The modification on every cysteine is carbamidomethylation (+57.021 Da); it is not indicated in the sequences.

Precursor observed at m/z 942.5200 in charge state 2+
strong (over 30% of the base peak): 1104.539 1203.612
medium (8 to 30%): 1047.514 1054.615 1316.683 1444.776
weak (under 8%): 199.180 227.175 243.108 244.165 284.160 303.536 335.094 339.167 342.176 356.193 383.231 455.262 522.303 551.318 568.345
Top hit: IIVNQIVGPQQGDAYLR
ID confidence: 0.90
Modifications: none
Molecular formula: C84H138N24O25
Share of listed intensity explained: 88%
Cleavages seen: 6 of 16
Measured neutral mass: 1883.025 Da
Order not shown by the fragments: V3-Q5, P9-D13, A14-R17
Fragment matches: 199.180 = a2+, 227.175 = b2+, 243.108 = int. NQ, 342.176 = int. VNQ, 356.193 = int. NQI, 455.262 = int. IVNQ, 522.303 = y4+, 551.318 = b5-NH3+, 568.345 = b5+, 1047.514 = y9+, 1104.539 = y10+, 1203.612 = y11+, 1316.683 = y12+

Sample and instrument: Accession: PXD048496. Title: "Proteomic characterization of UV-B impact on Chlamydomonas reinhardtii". Sample source (organism): Chlamydomonas reinhardtii. Digested with trypsin. Data acquired on Q Exactive HF.